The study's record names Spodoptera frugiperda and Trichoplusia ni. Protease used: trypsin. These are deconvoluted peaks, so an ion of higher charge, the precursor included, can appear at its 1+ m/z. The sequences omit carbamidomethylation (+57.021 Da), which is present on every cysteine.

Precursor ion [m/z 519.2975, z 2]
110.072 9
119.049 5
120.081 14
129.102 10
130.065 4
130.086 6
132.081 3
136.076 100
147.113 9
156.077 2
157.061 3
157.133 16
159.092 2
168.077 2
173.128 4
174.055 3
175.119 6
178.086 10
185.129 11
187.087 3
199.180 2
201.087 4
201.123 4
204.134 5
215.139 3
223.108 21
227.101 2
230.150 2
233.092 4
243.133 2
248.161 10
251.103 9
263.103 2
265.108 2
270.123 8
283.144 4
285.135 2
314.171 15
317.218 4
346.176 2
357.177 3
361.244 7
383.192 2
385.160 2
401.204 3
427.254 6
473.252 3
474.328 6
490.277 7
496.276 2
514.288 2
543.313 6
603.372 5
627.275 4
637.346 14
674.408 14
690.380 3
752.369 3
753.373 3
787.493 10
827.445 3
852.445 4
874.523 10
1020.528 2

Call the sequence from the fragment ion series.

The neutral mass is 1036.580 Da for the 2+ precursor at m/z 519.2975.

y-ion series, C-terminus onward, starting at 19.018 (water plus a proton):
y1 147.113: +128.095 = K
y2 248.161: +101.048 = T
y3 361.244: +113.083 = L/I
y4 474.328: +113.084 = L/I
y5 603.372: +129.044 = E
y6 674.408: +71.036 = A
y7 787.493: +113.085 = L/I
y8 874.523: +87.030 = S
MH+ minus the last y ion: 163.06 = Y

The assignment is YSLAELLTK, and calculation gives its mass as 1036.580 Da. Note that the steps do not separate L from I.

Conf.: high, 99%
What each peak is: 147.113 y1, 248.161 y2, 361.244 y3, 474.328 y4, 603.372 y5, 674.408 y6, 787.493 y7, 874.523 y8, 251.103 b2, 129.102 y1-H2O, 130.086 y1-NH3, 230.150 y2-H2O, 233.092 b2-H2O, 346.176 b3-H2O, 223.108 a2, 157.133 LA-CO internal, 173.128 SL-CO internal, 185.129 LA internal, 201.087 AE internal, 201.123 SL internal, 215.139 LT internal, 243.133 EL internal, 314.171 LAE internal, 401.204 SLAE internal, 427.254 LAEL internal, 136.076 imm(Y)